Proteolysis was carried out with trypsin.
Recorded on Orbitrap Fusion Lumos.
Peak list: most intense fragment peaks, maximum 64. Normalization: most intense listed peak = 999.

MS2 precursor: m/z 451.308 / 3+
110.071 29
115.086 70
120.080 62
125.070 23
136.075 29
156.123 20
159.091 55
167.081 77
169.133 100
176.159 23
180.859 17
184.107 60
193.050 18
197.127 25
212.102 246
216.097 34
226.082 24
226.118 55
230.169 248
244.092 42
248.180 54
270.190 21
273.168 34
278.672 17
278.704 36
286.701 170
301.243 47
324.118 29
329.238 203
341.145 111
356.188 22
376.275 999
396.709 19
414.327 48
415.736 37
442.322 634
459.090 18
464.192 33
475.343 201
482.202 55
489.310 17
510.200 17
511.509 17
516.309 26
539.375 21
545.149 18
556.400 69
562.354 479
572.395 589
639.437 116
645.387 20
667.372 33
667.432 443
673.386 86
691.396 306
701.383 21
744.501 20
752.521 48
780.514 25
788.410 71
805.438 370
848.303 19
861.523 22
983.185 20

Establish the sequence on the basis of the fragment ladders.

Precursor: m/z 451.308; charge: 3+; neutral mass: 1350.902 Da.

Start at 19.018 (water plus a proton) and follow the y series from the C-terminus:
y1 376.275: +357.257 = K(+229.16)
y2 475.343: +99.068 = V
y3 572.395: +97.052 = P
Whole peptide (MH+) minus the last y ion: 779.51 = unidentified residues

b series, reading in from the N-terminus, initial value a proton (1.007):
b1 329.238: +328.231 = V with the terminal +229.16
b2 442.322: +113.084 = L/I
b3 539.375: +97.053 = P
b4 667.432: +128.057 = Q
b5 780.514: +113.082 = L/I
Delta (MH+ - H2O - last b): 553.38 = unidentified residues

The spectrum matches [TMT6plex]-VLPQIPVK[TMT6plex], whose calculated mass is 1350.900 Da. Note that the steps do not separate L from I.

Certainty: 0.99
Assignments: 169.133: int(PV-CO); 197.127: int(PV); 226.118: int(PQ); 230.169: tag ion; 286.701: y3++; 301.243: a1; 329.238: b1; 376.275: y1; 414.327: a2; 442.322: b2; 475.343: y2; 539.375: b3; 572.395: y3; 639.437: a4; 667.432: b4; 752.521: a5; 780.514: b5